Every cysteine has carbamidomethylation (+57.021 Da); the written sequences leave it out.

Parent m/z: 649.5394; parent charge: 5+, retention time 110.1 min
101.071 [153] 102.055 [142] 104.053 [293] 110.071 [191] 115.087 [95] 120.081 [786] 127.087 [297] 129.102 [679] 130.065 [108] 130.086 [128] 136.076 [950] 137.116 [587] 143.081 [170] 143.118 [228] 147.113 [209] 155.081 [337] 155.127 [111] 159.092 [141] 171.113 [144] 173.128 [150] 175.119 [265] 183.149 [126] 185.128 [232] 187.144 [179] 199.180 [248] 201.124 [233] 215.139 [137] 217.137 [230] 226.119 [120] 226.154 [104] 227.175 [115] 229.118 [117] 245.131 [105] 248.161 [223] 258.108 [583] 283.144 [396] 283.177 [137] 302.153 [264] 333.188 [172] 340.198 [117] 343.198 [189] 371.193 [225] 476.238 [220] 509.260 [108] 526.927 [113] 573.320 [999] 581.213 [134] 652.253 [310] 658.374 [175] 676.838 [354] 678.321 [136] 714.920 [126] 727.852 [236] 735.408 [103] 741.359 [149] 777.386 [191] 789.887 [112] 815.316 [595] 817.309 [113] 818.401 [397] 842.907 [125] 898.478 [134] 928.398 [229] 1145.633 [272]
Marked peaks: 102.055 [imm. E]; 104.053 [imm. M]; 127.087 [a2]; 129.102 [y1-H2O]; 130.086 [y1-NH3]; 147.113 [y1]; 155.081 [b2]; 159.092 [imm. W]; 226.119 [int. PGA]; 248.161 [y2]; 283.177 [b3]; 302.153 [int. MIG]; 340.198 [b4]; 573.320 [y11++]; 658.374 [y13++]; 678.321 [b12++]; 714.920 [y14++]; 727.852 [b13++]; 735.408 [y6]; 777.386 [b14++]; 842.907 [b15++]; 1145.633 [y11]
Peptide matches:
- GPKGPEEKKDCEVVMMIGLPGAGKTTWVTK (90%)
Elemental formula: C142H235N37O43S3; Mass error: +3.2 ppm; Matched intensity: 35%; Bonds covered: 13 of 29; Protein's organism: Homo sapiens; Order taken from the database: G1-P2, P5-E12, G18-L19, P20-K24, T25-V28

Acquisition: Material from Homo sapiens was analysed. Sample details: material: breast tumour tissue (FFPE) spiked with super-SILAC mix. The digesting enzyme was trypsin. The spectra were recorded with HCD fragmentation.